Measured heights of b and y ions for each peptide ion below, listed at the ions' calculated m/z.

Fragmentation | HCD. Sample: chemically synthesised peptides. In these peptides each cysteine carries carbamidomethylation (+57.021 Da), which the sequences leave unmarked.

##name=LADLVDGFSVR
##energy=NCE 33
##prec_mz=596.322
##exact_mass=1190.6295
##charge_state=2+
# Mass,rel_int,Ion
175.119,10,y1
185.128,28,b2
274.187,2,y2
300.155,100,b3
361.219,7,y3
413.239,13,b4
508.288,4,y4
512.308,2,b5
565.309,58,y5
680.336,92,y6
779.405,68,y7
892.489,23,y8
1007.516,50,y9
1078.553,17,y10

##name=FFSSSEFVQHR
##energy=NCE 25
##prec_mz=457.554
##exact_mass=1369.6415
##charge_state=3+
# Mass,rel_int,Ion
175.119,4,y1
295.144,11,b2
312.178,7,y2
343.690,4,y5^2
408.212,2,y6^2
440.236,13,y3
451.728,13,y7^2
495.244,14,y8^2
538.760,100,y9^2
612.294,31,y10^2
686.373,14,y5
815.416,5,y6
902.448,8,y7
989.480,3,y8

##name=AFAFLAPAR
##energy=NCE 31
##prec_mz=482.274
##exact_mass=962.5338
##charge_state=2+
# Mass,rel_int,Ion
175.119,10,y1
219.113,77,b2
290.150,31,b3
343.209,24,y3
414.246,61,y4
437.218,3,b4
527.330,82,y5
621.340,9,b6
674.398,69,y6
745.436,100,y7

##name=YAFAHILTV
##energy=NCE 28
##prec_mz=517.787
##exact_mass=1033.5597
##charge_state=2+
# Mass,rel_int,Ion
110.071,4,immonium H
118.086,38,y1
219.134,100,y2
235.108,72,b2
295.640,3,b5^2
332.218,3,y3
352.182,14,b6^2
382.176,7,b3
400.737,3,y7^2
408.724,5,b7^2
453.213,2,b4
459.248,9,b8^2
590.272,39,b5
653.398,29,y6
703.356,65,b6
800.466,61,y7
816.440,69,b7
871.504,32,y8
917.488,27,b8

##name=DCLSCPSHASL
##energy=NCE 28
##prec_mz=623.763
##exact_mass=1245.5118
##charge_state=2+
# Mass,rel_int,Ion
110.071,3,immonium H
132.102,8,y1
219.134,8,y2
276.065,100,b2
386.176,2,y7^2
389.149,25,b3
427.230,13,y4
476.181,12,b4
486.234,2,y9^2
514.262,4,y5
566.250,2,y10^2
611.315,65,y6
771.345,25,y7
858.377,74,y8
971.461,39,y9
1028.392,5,b9

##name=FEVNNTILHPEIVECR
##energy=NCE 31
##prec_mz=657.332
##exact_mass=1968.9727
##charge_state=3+
# Mass,rel_int,Ion
175.119,5,y1
277.118,93,b2
335.150,17,y2
376.187,6,b3
451.724,12,y7^2
464.192,4,y3
490.230,2,b4
520.253,19,y8^2
563.261,8,y4
576.795,8,y9^2
633.337,9,y10^2
647.825,1,b11^2
676.345,12,y5
683.861,15,y11^2
740.882,18,y12^2
797.904,43,y13^2
805.387,5,y6
847.438,50,y14^2
902.440,100,y7
911.959,11,y15^2
1039.499,33,y8
1152.583,20,y9
1265.667,4,y10
1366.715,1,y11

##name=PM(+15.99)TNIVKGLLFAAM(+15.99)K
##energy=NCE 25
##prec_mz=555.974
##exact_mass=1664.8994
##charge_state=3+
# Mass,rel_int,Ion
147.113,18,y1
245.095,45,b2
292.149,2,y5^2
294.148,16,y2
346.143,15,b3
348.691,8,y6^2
365.185,15,y3
400.720,2,b7^2
405.233,1,y7^2
429.231,29,b8^2
433.744,5,y8^2
436.222,33,y4
460.186,21,b4
485.773,28,b9^2
497.791,55,y9^2
542.315,20,b10^2
547.326,19,y10^2
573.270,100,b5
583.291,94,y5
603.868,5,y11^2
615.849,7,b11^2
651.368,11,b12^2
660.889,11,y12^2
672.339,100,b6
686.886,13,b13^2
696.375,69,y6
711.413,76,y13^2
760.404,9,b14^2
784.931,47,y14^2
800.433,9,b7
809.459,15,y7
857.455,4,b8
866.480,87,y8
970.539,4,b9
994.575,25,y9
1083.623,4,b10
1093.644,2,y10

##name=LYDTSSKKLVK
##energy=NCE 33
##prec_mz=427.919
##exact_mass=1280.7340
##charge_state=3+
# Mass,rel_int,Ion
147.113,100,y1
246.181,34,y2
277.155,7,b2
351.747,8,y6^2
359.265,17,y3
392.182,3,b3
395.263,21,y7^2
445.787,67,y8^2
487.360,22,y4
503.301,72,y9^2
584.832,79,y10^2
615.455,16,y5
702.487,31,y6
789.519,60,y7
890.567,46,y8
923.483,19,b8
1005.594,34,y9

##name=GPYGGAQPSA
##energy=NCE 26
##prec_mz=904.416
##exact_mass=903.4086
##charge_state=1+
# Mass,rel_int,Ion
155.081,3,b2
177.087,7,y2
274.140,28,y3
318.145,6,b3
375.166,6,b4
402.198,13,y4
432.188,7,b5
503.225,21,b6
530.257,2,y6
587.278,8,y7
631.283,100,b7
728.336,7,b8
750.342,1,y8
815.368,8,b9
847.394,2,y9

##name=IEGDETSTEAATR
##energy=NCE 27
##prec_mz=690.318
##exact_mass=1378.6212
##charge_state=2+
# Mass,rel_int,Ion
175.119,3,y1
243.134,59,b2
276.167,8,y2
300.155,8,b3
347.204,9,y3
415.182,12,b4
418.241,15,y4
544.225,6,b5
547.283,11,y5
569.255,3,y11^2
633.776,11,y12^2
645.273,4,b6
648.331,21,y6
732.305,1,b7
735.363,45,y7
836.411,44,y8
965.453,21,y9
1080.480,11,y10
1137.502,100,y11
1266.544,15,y12

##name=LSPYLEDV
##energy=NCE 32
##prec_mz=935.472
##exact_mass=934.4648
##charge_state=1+
# Mass,rel_int,Ion
118.086,4,y1
201.123,6,b2
298.176,7,b3
362.156,8,y3
461.239,45,b4
475.240,39,y4
574.324,17,b5
638.303,7,y5
703.366,8,b6
735.356,100,y6
818.393,4,b7
822.388,7,y7

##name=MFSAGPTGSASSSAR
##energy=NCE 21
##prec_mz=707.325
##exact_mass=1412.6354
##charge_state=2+
# Mass,rel_int,Ion
175.119,2,y1
279.116,32,b2
333.188,4,y3
366.148,24,b3
420.220,4,y4
437.185,11,b4
460.725,17,y10^2
489.236,25,y11^2
494.207,30,b5
507.252,8,y5
524.755,19,y12^2
568.271,100,y13^2
578.289,10,y6
641.805,25,y14^2
665.321,10,y7
692.307,9,b7
722.343,24,y8
749.329,5,b8
823.390,4,y9
836.361,3,b9
907.398,3,b10
920.443,89,y10
977.465,86,y11
994.430,3,b11
1048.502,28,y12
1081.462,2,b12
1135.534,38,y13
1282.602,3,y14

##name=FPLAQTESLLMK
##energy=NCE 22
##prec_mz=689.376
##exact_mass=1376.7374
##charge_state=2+
# Mass,rel_int,Ion
147.113,15,y1
245.128,28,b2
278.153,19,y2
358.213,24,b3
391.237,9,y3
429.250,24,b4
475.255,4,y8^2
557.308,17,b5
567.315,15,y10^2
591.353,7,y5
615.842,100,y11^2
658.356,6,b6
720.396,11,y6
787.398,6,b7
821.444,22,y7
949.502,33,y8
987.515,7,b9
1020.539,43,y9
1100.599,9,b10
1133.623,30,y10
1231.639,7,b11

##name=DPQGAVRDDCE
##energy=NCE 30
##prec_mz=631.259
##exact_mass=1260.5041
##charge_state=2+
# Mass,rel_int,Ion
148.060,8,y1
213.087,23,b2
308.091,9,y2
341.146,16,b3
398.167,10,b4
469.204,9,b5
477.717,3,b9^2
525.219,5,y9^2
557.733,2,b10^2
568.273,6,b6
573.746,36,y10^2
694.246,17,y5
724.374,3,b7
793.315,22,y6
839.401,4,b8
864.352,18,y7
921.373,100,y8
954.428,7,b9
1049.432,24,y9